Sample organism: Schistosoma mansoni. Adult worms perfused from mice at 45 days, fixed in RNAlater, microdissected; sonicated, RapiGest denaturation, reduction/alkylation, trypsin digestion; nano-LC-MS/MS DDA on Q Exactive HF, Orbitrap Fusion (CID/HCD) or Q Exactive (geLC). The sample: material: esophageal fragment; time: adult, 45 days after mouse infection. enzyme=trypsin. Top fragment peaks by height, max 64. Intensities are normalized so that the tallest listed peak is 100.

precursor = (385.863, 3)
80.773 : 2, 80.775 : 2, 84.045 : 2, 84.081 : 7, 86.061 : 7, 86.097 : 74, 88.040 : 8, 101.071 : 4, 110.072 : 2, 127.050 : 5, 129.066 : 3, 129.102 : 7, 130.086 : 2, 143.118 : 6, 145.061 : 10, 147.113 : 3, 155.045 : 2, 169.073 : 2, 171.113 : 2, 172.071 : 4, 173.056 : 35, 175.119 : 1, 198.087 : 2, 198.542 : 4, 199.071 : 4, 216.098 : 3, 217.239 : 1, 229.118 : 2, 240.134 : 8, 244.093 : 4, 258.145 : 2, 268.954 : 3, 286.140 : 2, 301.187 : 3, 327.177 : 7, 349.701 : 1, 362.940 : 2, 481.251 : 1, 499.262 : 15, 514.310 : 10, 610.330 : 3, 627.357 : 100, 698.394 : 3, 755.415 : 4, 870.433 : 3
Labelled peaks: 147.113 is y(1); 301.187 is y(3); 514.310 is y(5); 627.357 is y(6); 698.394 is y(7); 349.701 is y(7)^2+; 755.415 is y(8); 173.056 is b(2); 286.140 is b(3); 129.102 is y(1)-H2O; 130.086 is y(1)-NH3; 610.330 is y(6)-NH3; 155.045 is b(2)-H2O; 88.040 is a(1); 145.061 is a(2); 258.145 is a(3); 101.071 is internal GA-CO; 129.066 is internal GA; 143.118 is internal GI-CO; 171.113 is internal GI; 229.118 is internal ID; 244.093 is internal DGA; 327.177 is internal P[Oxidation]GR; 481.251 is internal P[Oxidation]GRPG; 84.081 is imm K-NH3; 86.097 is imm L/I
Possible identities:
1) DGIDGAP[Oxidation]GRPGK (probable)
Modified residues: oxidation on P7 | Chemical formula: C47H78N16O18 | Calculated mass: 1154.5680 Da | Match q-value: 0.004 | Observed mass: 1154.567 Da | Stretches of unproven order: D1-G2, G8-R9, P10-G11